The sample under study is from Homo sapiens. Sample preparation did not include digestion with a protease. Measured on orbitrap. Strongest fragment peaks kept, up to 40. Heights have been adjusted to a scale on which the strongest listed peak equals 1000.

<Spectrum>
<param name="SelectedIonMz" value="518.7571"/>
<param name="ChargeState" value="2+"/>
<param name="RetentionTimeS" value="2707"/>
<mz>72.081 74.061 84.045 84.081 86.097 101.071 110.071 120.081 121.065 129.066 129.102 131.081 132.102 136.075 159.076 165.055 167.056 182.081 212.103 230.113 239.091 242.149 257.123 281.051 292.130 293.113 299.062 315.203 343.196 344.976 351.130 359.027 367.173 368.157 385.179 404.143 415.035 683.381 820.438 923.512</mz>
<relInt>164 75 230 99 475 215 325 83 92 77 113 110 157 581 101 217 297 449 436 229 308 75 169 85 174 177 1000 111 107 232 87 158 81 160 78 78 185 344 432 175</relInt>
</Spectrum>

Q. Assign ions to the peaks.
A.
m/z 182.081: y1 +Y
m/z 159.076: b2 +AS
m/z 230.113: b3 +A
m/z 343.196: b4 +L
m/z 292.130: y2-H2O
m/z 293.113: y2-NH3
m/z 212.103: b3-H2O
m/z 131.081: a2
m/z 315.203: a4
m/z 84.045: Q-NH3 immonium
m/z 86.097: L/I immonium
m/z 101.071: Q immonium
m/z 136.075: Y immonium

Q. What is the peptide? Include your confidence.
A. ASALQQQQY
Posterior probability: 99%

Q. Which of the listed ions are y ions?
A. y1.

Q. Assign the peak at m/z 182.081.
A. The peak at m/z 182.081 is the ion y1, which here means the last residue (Y), charge 1+.

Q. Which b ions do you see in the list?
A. b2, b3 and b4.

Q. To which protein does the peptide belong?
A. Leukocyte receptor cluster member 8 (LENG8, Q96PV6), residues 78 to 86.